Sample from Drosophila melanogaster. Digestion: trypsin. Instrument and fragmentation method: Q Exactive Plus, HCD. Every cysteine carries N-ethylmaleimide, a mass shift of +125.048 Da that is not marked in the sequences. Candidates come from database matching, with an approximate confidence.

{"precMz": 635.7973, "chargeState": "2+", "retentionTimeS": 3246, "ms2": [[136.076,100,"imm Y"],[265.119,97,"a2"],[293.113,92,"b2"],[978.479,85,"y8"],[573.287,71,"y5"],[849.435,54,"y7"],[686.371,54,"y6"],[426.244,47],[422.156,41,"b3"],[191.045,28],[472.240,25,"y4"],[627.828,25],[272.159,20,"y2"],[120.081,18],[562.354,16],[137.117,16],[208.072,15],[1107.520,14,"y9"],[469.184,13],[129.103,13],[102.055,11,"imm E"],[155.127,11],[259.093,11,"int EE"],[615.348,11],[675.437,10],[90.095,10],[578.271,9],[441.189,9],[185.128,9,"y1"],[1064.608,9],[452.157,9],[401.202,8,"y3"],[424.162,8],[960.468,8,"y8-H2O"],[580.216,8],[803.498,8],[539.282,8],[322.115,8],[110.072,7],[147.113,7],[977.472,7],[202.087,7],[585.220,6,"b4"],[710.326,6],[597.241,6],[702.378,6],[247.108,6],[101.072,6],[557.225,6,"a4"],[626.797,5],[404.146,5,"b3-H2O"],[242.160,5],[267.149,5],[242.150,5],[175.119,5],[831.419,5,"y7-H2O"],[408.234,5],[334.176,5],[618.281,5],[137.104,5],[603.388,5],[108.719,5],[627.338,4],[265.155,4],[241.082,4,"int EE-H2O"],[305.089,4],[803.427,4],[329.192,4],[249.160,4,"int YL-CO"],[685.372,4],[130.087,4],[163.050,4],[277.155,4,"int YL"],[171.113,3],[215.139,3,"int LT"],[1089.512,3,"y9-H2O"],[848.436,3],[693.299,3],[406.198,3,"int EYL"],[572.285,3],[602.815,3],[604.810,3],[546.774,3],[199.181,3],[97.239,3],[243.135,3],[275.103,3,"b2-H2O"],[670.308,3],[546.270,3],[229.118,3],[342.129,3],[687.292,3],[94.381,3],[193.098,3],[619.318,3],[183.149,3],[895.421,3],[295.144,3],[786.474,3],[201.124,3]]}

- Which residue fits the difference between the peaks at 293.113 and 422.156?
  Spacing 129.043 -> glutamate (E), residue mass 129.043.

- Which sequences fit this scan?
  YEEYLTAESR(+10) (0.99)